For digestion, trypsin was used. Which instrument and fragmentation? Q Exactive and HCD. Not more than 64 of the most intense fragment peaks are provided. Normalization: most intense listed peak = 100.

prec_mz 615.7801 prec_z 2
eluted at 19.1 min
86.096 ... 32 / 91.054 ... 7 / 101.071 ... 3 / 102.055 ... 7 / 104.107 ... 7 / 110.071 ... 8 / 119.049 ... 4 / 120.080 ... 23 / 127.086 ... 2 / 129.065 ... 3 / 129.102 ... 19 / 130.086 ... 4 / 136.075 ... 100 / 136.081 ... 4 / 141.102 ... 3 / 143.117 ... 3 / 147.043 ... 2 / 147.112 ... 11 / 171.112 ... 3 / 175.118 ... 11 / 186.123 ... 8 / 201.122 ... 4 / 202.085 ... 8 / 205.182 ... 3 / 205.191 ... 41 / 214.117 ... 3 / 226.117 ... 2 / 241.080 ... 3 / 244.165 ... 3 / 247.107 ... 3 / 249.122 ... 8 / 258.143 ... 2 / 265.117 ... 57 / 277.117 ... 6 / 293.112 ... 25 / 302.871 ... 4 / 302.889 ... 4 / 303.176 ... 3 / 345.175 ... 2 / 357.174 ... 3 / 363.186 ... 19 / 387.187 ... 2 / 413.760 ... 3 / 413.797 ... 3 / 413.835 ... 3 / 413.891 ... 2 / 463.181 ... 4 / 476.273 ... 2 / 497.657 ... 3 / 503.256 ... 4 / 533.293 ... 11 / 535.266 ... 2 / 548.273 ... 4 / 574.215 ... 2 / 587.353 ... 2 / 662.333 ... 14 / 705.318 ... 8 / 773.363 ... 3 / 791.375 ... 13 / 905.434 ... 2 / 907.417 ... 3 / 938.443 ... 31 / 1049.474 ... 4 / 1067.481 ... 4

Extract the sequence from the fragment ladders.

A precursor at m/z 615.7801 with charge 2+ means a neutral mass of 1229.546 Da.

y ions, from the C-terminus, starting at water plus a proton (19.018):
y1 147.112: +128.094 = K
y3 363.186: +216.074 = tentatively D + T, or E + S, order unknown
y4 476.273: +113.087 = L/I
y5 533.293: +57.020 = G
y6 662.333: +129.040 = tentatively E
y7 791.375: +129.042 = E
y8 938.443: +147.068 = F
y9 1067.481: +129.038 = E
Subtracting the last y ion from MH+: 163.07 = Y

These steps get as far as YEFE[129.040]GL[216.074]K, leaving the gaps open. Mass does not tell L from I, so L stands for either.

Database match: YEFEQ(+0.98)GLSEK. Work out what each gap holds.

Gap 129.040 -> Q(+0.98) (129.043)
Gap 216.074 -> SE (216.075)
Its calculated mass is 1229.545 Da, and the precursor gives 1229.546.

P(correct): 0.99
Matched peaks: 136.075 [immonium Y], 265.117 [a2], 86.096 [immonium L/I], 938.443 [y8], 293.112 [b2], 120.080 [immonium F], 129.102 [y1-H2O], 363.186 [y3], 662.333 [y6], 791.375 [y7], 147.112 [y1], 533.293 [y5], 249.122 [internal-EF-CO], 102.055 [immonium E], 277.117 [internal-EF], 130.086 [y1-NH3], 201.122 [internal-LS], 1067.481 [y9], 1049.474 [y9-H2O], 463.181 [internal-FEQ(+0.98)G], 773.363 [y7-H2O], 171.112 [internal-GL], 143.117 [internal-GL-CO], 258.143 [y2-H2O], 345.175 [y3-H2O], 387.187 [y7-H2O^2], 476.273 [y4]